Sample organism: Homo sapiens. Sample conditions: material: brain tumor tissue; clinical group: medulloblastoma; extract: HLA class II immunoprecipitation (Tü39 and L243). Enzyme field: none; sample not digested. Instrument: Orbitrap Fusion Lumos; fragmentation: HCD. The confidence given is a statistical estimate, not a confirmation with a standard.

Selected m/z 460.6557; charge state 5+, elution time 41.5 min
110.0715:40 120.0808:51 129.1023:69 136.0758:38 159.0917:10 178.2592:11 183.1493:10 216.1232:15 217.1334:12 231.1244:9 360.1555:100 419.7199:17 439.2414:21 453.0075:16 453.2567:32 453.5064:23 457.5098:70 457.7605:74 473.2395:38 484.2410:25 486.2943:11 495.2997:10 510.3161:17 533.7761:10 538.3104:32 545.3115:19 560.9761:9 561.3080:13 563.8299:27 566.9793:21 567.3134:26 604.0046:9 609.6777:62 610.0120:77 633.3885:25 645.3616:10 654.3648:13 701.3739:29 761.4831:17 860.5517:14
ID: LPFDPRGAGVYHEVKAMRKK
Conf.: 0.90
Chemical formula: C104H167N31O26S
Calculated mass: 2298.2419 Da
Mass error: +0.1 ppm
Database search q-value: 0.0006
Protein: Cartilage intermediate layer protein 2 (CILP2, Q8IUL8)
Taxon: Homo sapiens
Observed mass: 2298.242 Da
Residues whose order the peaks leave open: L1-D4, P5-V10, A16-K20
Fragment ions:
ion	m/z
y5	633.3885
y6 +K	761.4831
y7 +V	860.5517
y8²⁺ +E	495.2997
y9²⁺ +H	563.8299
y10²⁺ +Y	645.3616
y16³⁺	609.6777
b4	473.2395
y1-H2O	129.1023
y8-H2O²⁺	486.2943
a2	183.1493
internal PFD	360.1555
internal PRGAG	439.2414
internal PRGAGV	538.3104
imm(H)	110.0715
imm(F)	120.0808
imm(Y)	136.0758
y16³⁺+i	610.0120